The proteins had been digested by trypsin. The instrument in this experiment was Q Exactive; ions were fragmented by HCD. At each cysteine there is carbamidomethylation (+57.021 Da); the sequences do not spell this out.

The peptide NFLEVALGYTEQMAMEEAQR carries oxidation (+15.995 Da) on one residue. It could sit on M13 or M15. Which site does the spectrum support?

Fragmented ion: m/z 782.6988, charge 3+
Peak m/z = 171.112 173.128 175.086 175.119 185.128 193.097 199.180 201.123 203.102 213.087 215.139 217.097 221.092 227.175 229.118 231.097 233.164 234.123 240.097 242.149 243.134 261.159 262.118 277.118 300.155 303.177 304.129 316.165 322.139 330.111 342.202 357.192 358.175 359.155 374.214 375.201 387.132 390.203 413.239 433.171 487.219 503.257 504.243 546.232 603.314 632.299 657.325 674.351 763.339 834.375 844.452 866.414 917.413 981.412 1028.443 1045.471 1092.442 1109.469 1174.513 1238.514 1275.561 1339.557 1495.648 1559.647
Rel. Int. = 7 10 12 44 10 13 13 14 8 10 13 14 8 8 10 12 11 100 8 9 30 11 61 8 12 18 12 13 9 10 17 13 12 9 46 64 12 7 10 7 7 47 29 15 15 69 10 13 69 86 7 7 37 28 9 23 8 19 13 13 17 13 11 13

Looking at y6 at 763.339 and y7 at 834.375, the match is with M13, not with M15. The peptide is NFLEVALGYTEQM[Oxidation]AMEEAQR, with the modification on M13.

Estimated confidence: 99%
Identified fragments: 175.119 y1; 303.177 y2; 374.214 y3; 503.257 y4; 632.299 y5; 763.339 y6; 834.375 y7; 981.412 y8; 1109.469 y9; 1238.514 y10; 1339.557 y11; 1559.647 y13; 262.118 b2; 375.201 b3; 504.243 b4; 603.314 b5; 674.351 b6; 844.452 b8; 917.413 y8-CH4SO; 1045.471 y9-CH4SO; 1092.442 y9-NH3; 546.232 y9-H2O++; 1174.513 y10-CH4SO; 1275.561 y11-CH4SO; 1495.648 y13-CH4SO; 357.192 b3-H2O; 358.175 b3-NH3; 487.219 b4-NH3; 657.325 b6-NH3; 234.123 a2; 171.112 int VA; 185.128 int AL; 193.097 int GY-CO; 201.123 int EV-CO; 203.102 int TE-CO; 213.087 int TE-H2O; 215.139 int LE-CO; 221.092 int GY; 229.118 int EV; 231.097 int TE; 233.164 int FL-CO; 242.149 int ALG; 243.134 int LE; 261.159 int FL; 300.155 int EVA; 304.129 int GYT-H2O; 322.139 int GYT; 342.202 int LEV; 359.155 int TEQ; 390.203 int FLE; 413.239 int LEVA